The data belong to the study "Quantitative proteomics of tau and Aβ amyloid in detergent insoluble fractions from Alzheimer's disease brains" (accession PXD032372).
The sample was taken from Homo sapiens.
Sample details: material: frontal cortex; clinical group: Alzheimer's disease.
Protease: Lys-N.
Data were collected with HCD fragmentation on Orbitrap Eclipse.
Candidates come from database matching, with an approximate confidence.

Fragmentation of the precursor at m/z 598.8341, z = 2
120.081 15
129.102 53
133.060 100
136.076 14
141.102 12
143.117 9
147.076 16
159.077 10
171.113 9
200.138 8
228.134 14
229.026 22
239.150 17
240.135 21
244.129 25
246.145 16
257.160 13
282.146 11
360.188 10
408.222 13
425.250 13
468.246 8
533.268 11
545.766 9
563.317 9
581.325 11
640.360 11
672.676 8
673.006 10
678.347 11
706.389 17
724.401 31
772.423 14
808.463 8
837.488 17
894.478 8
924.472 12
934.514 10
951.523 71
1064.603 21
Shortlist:
#1 KQPAPTTIGGLN | 99%
PTMs: none | Elemental formula: C52H89N15O17 | Calculated mass: 1195.6561 Da | Error: -2.0 ppm | Explained intensity: 59% | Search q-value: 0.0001 | From protein: Microtubule-associated protein 4 (MAP4, P27816) | Stretches of unproven order: K1-Q2, P3-A4, P5-T7
Identified fragments: {"y1": 133.060, "y2": 246.145, "y4": 360.188, "y8": 772.423, "b2": 257.160, "b4": 425.250, "b7": 724.401, "b8": 837.488, "b10": 951.523, "b11": 1064.603, "y2-H2O": 228.134, "b2-H2O": 239.150, "b2-NH3": 240.135, "b4-NH3": 408.222, "b7-H2O": 706.389, "internal-IG-CO": 143.117, "internal-IG": 171.113, "internal-PAPTT": 468.246, "internal-PAPTTI": 581.325}